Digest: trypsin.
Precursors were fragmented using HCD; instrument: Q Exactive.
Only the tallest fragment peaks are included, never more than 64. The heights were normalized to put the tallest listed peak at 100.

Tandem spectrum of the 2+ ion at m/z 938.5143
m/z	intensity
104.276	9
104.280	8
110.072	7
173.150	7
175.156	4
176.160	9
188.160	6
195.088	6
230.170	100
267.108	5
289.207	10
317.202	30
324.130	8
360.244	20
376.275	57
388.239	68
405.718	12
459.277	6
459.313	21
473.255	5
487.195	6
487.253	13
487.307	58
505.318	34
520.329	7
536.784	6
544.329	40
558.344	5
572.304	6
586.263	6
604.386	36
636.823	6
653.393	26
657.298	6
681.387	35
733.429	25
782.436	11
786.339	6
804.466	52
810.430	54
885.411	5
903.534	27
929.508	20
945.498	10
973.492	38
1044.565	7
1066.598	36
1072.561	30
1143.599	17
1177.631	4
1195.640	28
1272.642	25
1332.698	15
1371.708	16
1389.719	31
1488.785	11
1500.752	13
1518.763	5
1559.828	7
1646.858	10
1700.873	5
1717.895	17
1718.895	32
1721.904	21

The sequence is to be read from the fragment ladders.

The precursor is at m/z 938.5143, its charge is 2+, and its neutral mass is 1875.014 Da.

The y ions, taken from the C-terminus, build up from water plus a proton (19.018):
y1 376.275: +357.257 = K(+229.16)
y2 505.318: +129.043 = E
y3 604.386: +99.068 = V
y4 733.429: +129.043 = E
y5 804.466: +71.037 = A
y6 903.534: +99.068 = V
y7 1066.598: +163.064 = Y
y8 1195.640: +129.042 = E
y9 1332.698: +137.058 = H
y10 1389.719: +57.021 = G
y11 1488.785: +99.066 = V
y12 1559.828: +71.043 = A
Remainder from the last y ion to MH+: 316.19 = S with the terminal +229.16

The b ions, taken from the N-terminus, build up from a proton (1.007):
b1 317.202: +316.195 = S with the terminal +229.16
b2 388.239: +71.037 = A
b3 487.307: +99.068 = V
b4 544.329: +57.022 = G
b5 681.387: +137.058 = H
b6 810.430: +129.043 = E
b7 973.492: +163.062 = Y
b8 1072.561: +99.069 = V
b9 1143.599: +71.038 = A
b10 1272.642: +129.043 = E
b11 1371.708: +99.066 = V
b12 1500.752: +129.044 = E
Beyond the last b ion, up to the whole peptide (MH+, less water): 357.26 = K(+229.16)

Match = (tmt)-SAVGHEYVAEVEK(tmt), mass (calc.) = 1875.014 Da.

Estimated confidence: 0.99
Annotation: y1 at 376.275, y2 at 505.318, y3 at 604.386, y4 at 733.429, y5 at 804.466, y6 at 903.534, y7 at 1066.598, y8 at 1195.640, y9 at 1332.698, y10 at 1389.719, y11 at 1488.785, y12 at 1559.828, b1 at 317.202, b2 at 388.239, b3 at 487.307, b4 at 544.329, b5 at 681.387, b6 at 810.430, b6^2+ at 405.718, b7 at 973.492, b7^2+ at 487.253, b8 at 1072.561, b8^2+ at 536.784, b9 at 1143.599, b9^2+ at 572.304, b10 at 1272.642, b10^2+ at 636.823, b11 at 1371.708, b12 at 1500.752, y8-18 at 1177.631, a1 at 289.207, a2 at 360.244, a3 at 459.313, a5 at 653.393, a6 at 782.436, a7 at 945.498, a8 at 1044.565, precursor-18^2+ at 929.508, internal GH at 195.088, internal HE at 267.108, internal GHE at 324.130, internal GHEY at 487.195, H immonium at 110.072, whole tag at 230.170